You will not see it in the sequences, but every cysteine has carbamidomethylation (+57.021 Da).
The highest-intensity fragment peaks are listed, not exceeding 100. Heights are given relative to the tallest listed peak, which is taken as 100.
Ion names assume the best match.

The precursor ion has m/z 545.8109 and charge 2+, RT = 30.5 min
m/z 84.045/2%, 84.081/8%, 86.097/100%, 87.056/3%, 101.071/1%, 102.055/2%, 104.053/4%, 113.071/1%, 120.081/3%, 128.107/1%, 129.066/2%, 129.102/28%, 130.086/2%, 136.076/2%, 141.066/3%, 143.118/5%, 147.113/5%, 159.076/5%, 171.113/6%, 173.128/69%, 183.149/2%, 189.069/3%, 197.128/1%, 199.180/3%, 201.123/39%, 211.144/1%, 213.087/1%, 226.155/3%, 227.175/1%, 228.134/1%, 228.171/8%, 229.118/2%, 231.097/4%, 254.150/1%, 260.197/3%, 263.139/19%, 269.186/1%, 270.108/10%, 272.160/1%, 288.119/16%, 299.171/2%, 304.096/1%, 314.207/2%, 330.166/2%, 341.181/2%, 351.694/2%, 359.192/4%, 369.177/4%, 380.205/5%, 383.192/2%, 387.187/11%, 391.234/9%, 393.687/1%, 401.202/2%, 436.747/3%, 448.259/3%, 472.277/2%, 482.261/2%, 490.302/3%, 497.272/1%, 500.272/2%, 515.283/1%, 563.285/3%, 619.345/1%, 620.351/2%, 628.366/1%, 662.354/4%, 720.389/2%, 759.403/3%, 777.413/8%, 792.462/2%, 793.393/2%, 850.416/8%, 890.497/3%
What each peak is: 263.139 = y(2)+ +PF | 391.234 = y(3)+ +K | 490.302 = y(4)+ +V | 619.345 = y(5)+ +E | 720.389 = y(6)+ +T | 777.413 = y(7)+ +G | 890.497 = y(8)+ +I | 201.123 = b(2)+ +SL | 314.207 = b(3)+ +I | 472.277 = b(5)+ +GT | 351.694 = y(6)-H2O++ | 759.403 = y(7)-H2O+ | 380.205 = y(7)-H2O++ | 436.747 = y(8)-H2O++ | 173.128 = a(2)+ | 141.066 = int. GT-H2O | 143.118 = int. IG-CO | 159.076 = int. GT | 171.113 = int. IG | 199.180 = int. LI-CO | 213.087 = int. TE-H2O | 226.155 = int. KP | 227.175 = int. LI | 228.171 = int. VK | 229.118 = int. EV | 231.097 = int. TE | 254.150 = int. IGT-H2O | 270.108 = int. GTE-H2O | 272.160 = int. IGT | 288.119 = int. GTE | 330.166 = int. TEV | 387.187 = int. GTEV | 401.202 = int. IGTE | 84.045 = Imm-E-H2O | 84.081 = Imm-K-NH3 | 86.097 = Imm-L/I | 102.055 = Imm-E | 120.081 = Imm-F
Candidates, best first:
1. SLIGTEVKPF 0.99
Modified residues: none
Molecular formula: C51H83N11O15
Monoisotopic mass: 1089.6070 Da
Mass error: +0.2 ppm
Backbone bonds with an ion: 7 of 9
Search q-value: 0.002
Precursor neutral mass: 1089.607 Da
Specificity: one end was not made by the enzyme
Order not shown by the fragments: S1-L2, P9-F10

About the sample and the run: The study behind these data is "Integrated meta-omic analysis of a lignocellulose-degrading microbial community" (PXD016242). Conditions of this sample: organism: SEM1b microbial consortium (Ruminiclostridium thermocellum, Coprothermobacter proteolyticus, Methanothermobacter thermautotrophicus and others); material: cells from culture; medium: spruce cellulose medium; time: 13 h. The proteins had been digested by trypsin. Note that the data were acquired on Q Exactive with HCD fragmentation.